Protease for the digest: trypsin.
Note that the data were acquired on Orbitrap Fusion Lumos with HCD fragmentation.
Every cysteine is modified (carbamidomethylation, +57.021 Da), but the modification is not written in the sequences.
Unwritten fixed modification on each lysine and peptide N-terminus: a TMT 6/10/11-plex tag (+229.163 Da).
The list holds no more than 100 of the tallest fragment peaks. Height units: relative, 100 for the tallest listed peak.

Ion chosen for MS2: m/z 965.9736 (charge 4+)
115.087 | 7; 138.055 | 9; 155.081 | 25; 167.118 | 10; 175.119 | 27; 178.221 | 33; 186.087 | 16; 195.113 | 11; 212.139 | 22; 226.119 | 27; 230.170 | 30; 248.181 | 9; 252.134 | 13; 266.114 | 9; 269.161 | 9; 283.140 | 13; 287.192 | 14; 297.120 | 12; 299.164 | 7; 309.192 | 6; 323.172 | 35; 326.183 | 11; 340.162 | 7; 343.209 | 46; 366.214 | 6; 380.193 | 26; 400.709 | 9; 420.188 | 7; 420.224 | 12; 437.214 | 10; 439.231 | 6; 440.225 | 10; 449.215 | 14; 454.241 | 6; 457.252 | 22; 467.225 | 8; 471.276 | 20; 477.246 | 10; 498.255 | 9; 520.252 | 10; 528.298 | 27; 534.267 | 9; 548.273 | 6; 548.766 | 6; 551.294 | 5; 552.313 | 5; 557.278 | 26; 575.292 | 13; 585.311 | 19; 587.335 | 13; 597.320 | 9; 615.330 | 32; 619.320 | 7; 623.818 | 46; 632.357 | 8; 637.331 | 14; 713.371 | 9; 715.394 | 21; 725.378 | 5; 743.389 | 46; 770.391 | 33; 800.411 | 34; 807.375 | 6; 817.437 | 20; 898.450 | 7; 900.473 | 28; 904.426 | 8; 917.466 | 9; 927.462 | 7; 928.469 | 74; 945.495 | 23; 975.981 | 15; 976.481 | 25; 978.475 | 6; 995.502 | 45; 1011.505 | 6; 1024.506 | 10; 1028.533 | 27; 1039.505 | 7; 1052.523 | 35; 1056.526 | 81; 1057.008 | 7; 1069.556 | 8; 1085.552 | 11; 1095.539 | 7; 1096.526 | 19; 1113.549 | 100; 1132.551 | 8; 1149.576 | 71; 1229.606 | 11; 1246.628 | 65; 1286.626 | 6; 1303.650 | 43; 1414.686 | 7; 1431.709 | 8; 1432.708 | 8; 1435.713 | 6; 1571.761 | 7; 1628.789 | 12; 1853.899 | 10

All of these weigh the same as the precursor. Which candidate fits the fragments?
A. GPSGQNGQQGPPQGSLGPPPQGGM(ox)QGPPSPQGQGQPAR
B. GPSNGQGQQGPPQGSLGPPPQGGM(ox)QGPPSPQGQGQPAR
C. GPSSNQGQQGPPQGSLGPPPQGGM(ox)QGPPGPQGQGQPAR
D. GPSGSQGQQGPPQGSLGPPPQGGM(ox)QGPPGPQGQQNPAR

Option D. In terms of matched b and y ions, the counts are 7 for A, 8 for B, 13 for C and 26 for D.

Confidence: 99%
Fragment annotation:
175.119: y1
343.209: y3
457.252: y4
585.311: y5
713.371: y6
770.391: y7
898.450: y8
995.502: y9
498.255: y9++
1052.523: y10
1149.576: y11
575.292: y11++
1246.628: y12
623.818: y12++
1303.650: y13
1431.709: y14
287.192: b1
471.276: b3
528.298: b4
615.330: b5
743.389: b6
800.411: b7
928.469: b8
1056.526: b9
1113.549: b10
1435.713: b13
326.183: y3-NH3
440.225: y4-NH3
978.475: y9-NH3
1132.551: y11-NH3
1229.606: y12-NH3
1286.626: y13-NH3
1414.686: y14-NH3
1571.761: y16-CH4SO
1628.789: y17-CH4SO
1853.899: y19-CH4SO
597.320: b5-H2O
725.378: b6-H2O
1039.505: b9-NH3
1095.539: b10-H2O
1096.526: b10-NH3
587.335: a5
715.394: a6
900.473: a8
1028.533: a9
1085.552: a10
155.081: GP internal
167.118: PP-CO internal
186.087: QG internal
195.113: PP internal
226.119: PQ internal
252.134: GPP internal
283.140: QGP internal
323.172: PPQ internal
340.162: QNP internal
380.193: QGPP internal
420.224: PPPQ internal
437.214: PPQGG internal
467.225: PPQGS internal
477.246: PPPQG internal
534.267: PPPQGG internal
230.170: cleaved tag
1432.708: y14 M+1